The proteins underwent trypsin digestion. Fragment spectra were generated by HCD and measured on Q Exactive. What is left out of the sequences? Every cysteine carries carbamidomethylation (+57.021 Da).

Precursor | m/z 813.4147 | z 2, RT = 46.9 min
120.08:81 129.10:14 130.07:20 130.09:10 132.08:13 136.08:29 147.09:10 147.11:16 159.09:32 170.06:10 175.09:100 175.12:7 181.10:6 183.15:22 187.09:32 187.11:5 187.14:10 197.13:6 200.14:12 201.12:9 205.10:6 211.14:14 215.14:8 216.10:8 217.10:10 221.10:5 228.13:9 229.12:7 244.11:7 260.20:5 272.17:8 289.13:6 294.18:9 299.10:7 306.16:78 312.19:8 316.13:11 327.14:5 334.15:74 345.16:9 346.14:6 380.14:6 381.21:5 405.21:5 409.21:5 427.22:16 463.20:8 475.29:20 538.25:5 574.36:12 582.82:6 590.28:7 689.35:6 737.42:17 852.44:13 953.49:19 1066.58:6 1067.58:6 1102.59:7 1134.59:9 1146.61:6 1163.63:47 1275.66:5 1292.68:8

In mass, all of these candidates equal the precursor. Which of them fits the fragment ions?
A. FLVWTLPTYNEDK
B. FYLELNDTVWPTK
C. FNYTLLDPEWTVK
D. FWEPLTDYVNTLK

D, which is FWEPLTDYVNTLK.

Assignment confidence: high
Interpreted peaks:
ion	m/z
y1	147.11
y2	260.20
y4	475.29
y5	574.36
y6	737.42
y7	852.44
y8	953.49
y9	1066.58
y10	1163.63
y11	1292.68
b2	334.15
b3	463.20
y1-H2O	129.10
y1-NH3	130.09
y10-NH3	1146.61
a2	306.16
int(PL-CO)	183.15
int(LT-CO)	187.14
int(LT-H2O)	197.13
int(PL)	211.14
int(LT)	215.14
int(NT)	216.10
int(PLT-H2O)	294.18
int(PLT)	312.19
int(WE)	316.13
int(TDY)	380.14
int(PLTD)	427.22
int(PLTDY)	590.28
int(PLTDYV)	689.35
immonium F	120.08
immonium Y	136.08
immonium W	159.09
y9 isotope	1067.58